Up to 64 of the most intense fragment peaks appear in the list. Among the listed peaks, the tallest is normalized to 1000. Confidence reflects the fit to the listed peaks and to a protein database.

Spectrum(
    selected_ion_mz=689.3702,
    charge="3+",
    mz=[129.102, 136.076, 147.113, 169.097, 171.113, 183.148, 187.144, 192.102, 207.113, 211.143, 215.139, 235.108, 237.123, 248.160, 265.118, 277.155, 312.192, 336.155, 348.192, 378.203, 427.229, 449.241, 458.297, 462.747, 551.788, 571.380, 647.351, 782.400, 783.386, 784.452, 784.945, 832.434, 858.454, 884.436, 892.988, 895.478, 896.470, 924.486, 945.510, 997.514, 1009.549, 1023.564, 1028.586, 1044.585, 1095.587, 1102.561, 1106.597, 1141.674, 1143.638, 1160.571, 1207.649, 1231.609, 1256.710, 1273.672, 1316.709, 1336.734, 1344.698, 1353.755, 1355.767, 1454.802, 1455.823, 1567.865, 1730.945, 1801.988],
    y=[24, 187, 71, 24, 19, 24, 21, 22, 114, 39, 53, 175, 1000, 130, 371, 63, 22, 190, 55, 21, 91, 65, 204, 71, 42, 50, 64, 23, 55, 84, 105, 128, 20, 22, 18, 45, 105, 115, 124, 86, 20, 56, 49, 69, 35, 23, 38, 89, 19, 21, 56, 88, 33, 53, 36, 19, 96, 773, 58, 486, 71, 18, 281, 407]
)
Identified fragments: a(2) = 237.123; y(11) = 1353.755; y(12) = 1454.802; y(15) = 1801.988; b(2) = 265.118; y(14) = 1730.945; y(4) = 458.297; b(3) = 336.155; immonium Y = 136.076; int. YA = 235.108; y(2) = 248.160; int. YA-CO = 207.113; y(9) = 1141.674; y(13)^2+ = 784.452; y(1) = 147.113; int. AYLT = 449.241; int. YL = 277.155; int. AYL = 348.192; int. LT = 215.139; y(5) = 571.380; y(8) = 1028.586; int. IP = 211.143; y(10) = 1256.710; y(1)-H2O = 129.102; int. IP-CO = 183.148; int. LTP = 312.192; int. YLT = 378.203; int. LT-CO = 187.144; y(11)-NH3 = 1336.734; y(15)-NH3^2+ = 892.988
Best hit: TYAYLTPDLWRDIPLTK
Probability correct: 0.99
Runners-up: nothing close
Modified residues: none | Error: +0.2 ppm | Cleavages seen: 12 of 16 | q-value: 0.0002 | Measured neutral mass: 2065.089 Da | Order not fixed by the main ion series: T1-Y2, W10-D12, P14-L15

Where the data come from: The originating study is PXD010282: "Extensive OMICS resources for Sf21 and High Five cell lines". Species listed for the study: Spodoptera frugiperda and Trichoplusia ni. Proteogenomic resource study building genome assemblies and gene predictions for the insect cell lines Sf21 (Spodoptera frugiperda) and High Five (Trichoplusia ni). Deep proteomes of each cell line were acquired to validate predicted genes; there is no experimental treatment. Enzyme: trypsin. The peak lists were processed by MaxQuant, which moves fragments of known charge to their 1+ m/z.